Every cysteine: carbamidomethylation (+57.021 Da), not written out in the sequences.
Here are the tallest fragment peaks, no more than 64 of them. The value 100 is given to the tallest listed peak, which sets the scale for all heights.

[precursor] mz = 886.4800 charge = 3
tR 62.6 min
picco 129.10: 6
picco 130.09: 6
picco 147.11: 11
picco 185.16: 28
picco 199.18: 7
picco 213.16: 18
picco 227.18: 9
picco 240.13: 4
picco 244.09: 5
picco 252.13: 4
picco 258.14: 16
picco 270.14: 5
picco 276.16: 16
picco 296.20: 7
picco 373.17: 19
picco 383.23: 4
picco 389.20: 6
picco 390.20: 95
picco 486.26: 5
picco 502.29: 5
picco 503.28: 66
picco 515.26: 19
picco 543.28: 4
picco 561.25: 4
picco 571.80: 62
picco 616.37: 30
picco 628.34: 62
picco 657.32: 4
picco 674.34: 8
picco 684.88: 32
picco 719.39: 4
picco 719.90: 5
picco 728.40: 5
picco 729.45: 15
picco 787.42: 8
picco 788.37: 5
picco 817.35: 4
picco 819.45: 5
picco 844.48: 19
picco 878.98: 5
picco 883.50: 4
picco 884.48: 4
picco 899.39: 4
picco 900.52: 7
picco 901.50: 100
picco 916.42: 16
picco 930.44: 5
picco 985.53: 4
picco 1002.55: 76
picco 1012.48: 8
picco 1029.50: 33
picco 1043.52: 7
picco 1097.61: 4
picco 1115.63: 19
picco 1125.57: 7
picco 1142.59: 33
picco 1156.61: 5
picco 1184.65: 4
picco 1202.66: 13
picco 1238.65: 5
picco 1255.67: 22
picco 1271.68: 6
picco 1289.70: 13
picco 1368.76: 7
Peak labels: 901.50 [y8] | 390.20 [y3] | 1002.55 [y9] | 503.28 [y4] | 1029.50 [b9] | 1142.59 [b10] | 616.37 [y5] | 185.16 [a2] | 1255.67 [b11] | 1115.63 [y10] | 844.48 [y7] | 373.17 [y3-17] | 213.16 [b2] | 276.16 [y2] | 916.42 [b8] | 258.14 [y2-18] | 729.45 [y6] | 1202.66 [y11] | 1289.70 [y12] | 147.11 [y1] | 227.18 [int. IL] | 1012.48 [b9-17] | 1368.76 [b12] | 1125.57 [b10-17] | 199.18 [int. IL-28] | 129.10 [y1-18] | 389.20 [int. SSLT] | 1271.68 [y12-18] | 130.09 [y1-17] | 486.26 [y4-17] | 244.09 [int. DQ] | 1238.65 [b11-17] | 985.53 [y9-17] | 899.39 [b8-17] | 1184.65 [y11-18] | 657.32 [b6] | 1097.61 [y10-18] | 543.28 [b5]
Match: IVSDQNMQILLLSSLTGDLLLNEK
Reliability: fairly high, 90%
Other contenders: -
Modified residues: none; Elemental formula: C116H201N29O39S; Theoretical neutral mass: 2656.4357 Da; Precursor error: -6.6 ppm; Bonds covered: 19 of 23; Protein's organism: Homo sapiens; Order not shown by the fragments: I1-V2, S3-Q5, M7-Q8

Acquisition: The sample originates from Homo sapiens. Peptides were produced with trypsin as the protease. Spectra were acquired by HCD fragmentation.